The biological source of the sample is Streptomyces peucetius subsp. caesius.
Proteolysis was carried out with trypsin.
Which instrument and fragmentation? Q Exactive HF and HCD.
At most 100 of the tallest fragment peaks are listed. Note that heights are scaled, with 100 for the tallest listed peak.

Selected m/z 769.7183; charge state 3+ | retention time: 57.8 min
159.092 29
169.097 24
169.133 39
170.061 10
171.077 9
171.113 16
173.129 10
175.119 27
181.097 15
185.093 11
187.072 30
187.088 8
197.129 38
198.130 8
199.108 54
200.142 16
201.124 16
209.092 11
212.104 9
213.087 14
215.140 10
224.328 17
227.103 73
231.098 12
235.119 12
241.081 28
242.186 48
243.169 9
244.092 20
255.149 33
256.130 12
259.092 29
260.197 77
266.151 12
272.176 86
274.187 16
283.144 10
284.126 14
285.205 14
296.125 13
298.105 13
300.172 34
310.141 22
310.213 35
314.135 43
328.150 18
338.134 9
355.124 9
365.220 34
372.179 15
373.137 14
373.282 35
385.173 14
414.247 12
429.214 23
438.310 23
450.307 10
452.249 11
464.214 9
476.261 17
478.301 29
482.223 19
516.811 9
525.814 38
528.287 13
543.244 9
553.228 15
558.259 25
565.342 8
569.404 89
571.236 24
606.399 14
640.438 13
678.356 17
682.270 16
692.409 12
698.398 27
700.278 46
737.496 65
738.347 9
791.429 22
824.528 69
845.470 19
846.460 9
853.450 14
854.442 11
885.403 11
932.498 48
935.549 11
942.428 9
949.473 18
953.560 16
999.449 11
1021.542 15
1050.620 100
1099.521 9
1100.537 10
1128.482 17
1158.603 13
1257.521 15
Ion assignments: 260.197 (y2), 373.282 (y3), 569.404 (y5), 285.205 (y5++), 640.438 (y6), 737.496 (y7), 824.528 (y8), 953.560 (y9), 1050.620 (y10), 525.814 (y10++), 300.172 (b2), 429.214 (b3), 558.259 (b4), 885.403 (b7), 942.428 (b8), 999.449 (b9), 1128.482 (b10), 1257.521 (b11), 242.186 (y2-H2O), 243.169 (y2-NH3), 935.549 (y9-H2O), 516.811 (y10-H2O++), 738.347 (b6-H2O), 272.176 (a2), 244.092 (internal-EGG), 256.130 (internal-SPA), 266.151 (internal-PAP), 296.125 (internal-PES-H2O), 310.141 (internal-EPT-H2O), 310.213 (internal-PVL), 314.135 (internal-PES), 328.150 (internal-EPT), 365.220 (internal-PAPV), 372.179 (internal-IEE), 373.137 (internal-EGGE), 385.173 (internal-PTEG), 438.310 (internal-PVLK), 478.301 (internal-PAPVL), 482.223 (internal-PESPA), 571.236 (internal-PTEGGE), 606.399 (internal-PAPVLK), 159.092 (immonium W)
Match: WIEEPTEGGEEPESPAPVLKL
Confidence: very strong, 99%
PTMs: none; Formula: C104H159N23O36; Calculated mass: 2306.1318 Da; Matched intensity: 53%; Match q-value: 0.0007; Measured neutral mass: 2306.133 Da; Peptide ends: one end was not made by the enzyme